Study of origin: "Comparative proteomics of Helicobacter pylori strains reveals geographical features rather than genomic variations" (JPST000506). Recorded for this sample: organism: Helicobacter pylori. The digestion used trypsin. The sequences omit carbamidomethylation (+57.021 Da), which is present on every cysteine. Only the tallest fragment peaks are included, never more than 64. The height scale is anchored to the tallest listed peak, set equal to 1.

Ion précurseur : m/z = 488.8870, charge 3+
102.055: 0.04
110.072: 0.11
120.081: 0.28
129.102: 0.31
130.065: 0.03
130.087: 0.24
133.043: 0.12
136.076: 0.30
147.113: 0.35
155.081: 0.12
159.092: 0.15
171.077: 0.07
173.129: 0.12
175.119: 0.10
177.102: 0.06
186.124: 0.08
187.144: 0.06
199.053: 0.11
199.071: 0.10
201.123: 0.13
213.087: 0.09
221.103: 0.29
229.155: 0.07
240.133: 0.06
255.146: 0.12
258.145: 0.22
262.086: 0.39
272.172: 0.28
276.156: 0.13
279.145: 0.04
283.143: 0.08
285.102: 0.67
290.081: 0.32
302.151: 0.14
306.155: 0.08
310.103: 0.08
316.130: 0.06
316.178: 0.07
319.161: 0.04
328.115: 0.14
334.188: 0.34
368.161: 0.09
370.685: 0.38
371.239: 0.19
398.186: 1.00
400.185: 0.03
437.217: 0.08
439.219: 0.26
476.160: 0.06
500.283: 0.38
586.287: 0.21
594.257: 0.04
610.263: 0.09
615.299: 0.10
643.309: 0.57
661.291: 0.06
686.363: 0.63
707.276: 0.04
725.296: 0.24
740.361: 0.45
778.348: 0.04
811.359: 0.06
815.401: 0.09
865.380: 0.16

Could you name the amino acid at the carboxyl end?
The residue is lysine (K).

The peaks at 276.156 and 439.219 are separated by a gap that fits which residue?
For a gap of 163.063, the match is tyrosine (Y), with residue mass 163.063.

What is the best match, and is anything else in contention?
M[+15.9949]HIPDDPGFYEK
Match probability: 99%
Other candidates: n/a

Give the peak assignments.
ion	m/z
b3	398.186
b2	285.102
y5	643.309
y6	740.361
y6++	370.685
y1	147.113
b3-CH4SO	334.188
y1-H2O	129.102
Y immonium	136.076
b2-CH4SO	221.103
F immonium	120.081
y3	439.219
y1-NH3	130.087
b6	725.296
y2-H2O	258.145
y4	586.287
internal PDD	328.115
internal PGF	302.151
y2	276.156
internal PG	155.081
H immonium	110.072
internal GFY	368.161
b5	610.263
internal PD	213.087
b6-CH4SO	661.291
E immonium	102.055
internal PGFYE	594.257
b6-H2O	707.276

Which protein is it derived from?
Beta-alanine synthetase (BCM300_00786, A0A238GVM6, Helicobacter pylori), residues 116 to 127 (other genes whose proteins hold it: 33).

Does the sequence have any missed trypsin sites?
The peptide contains none.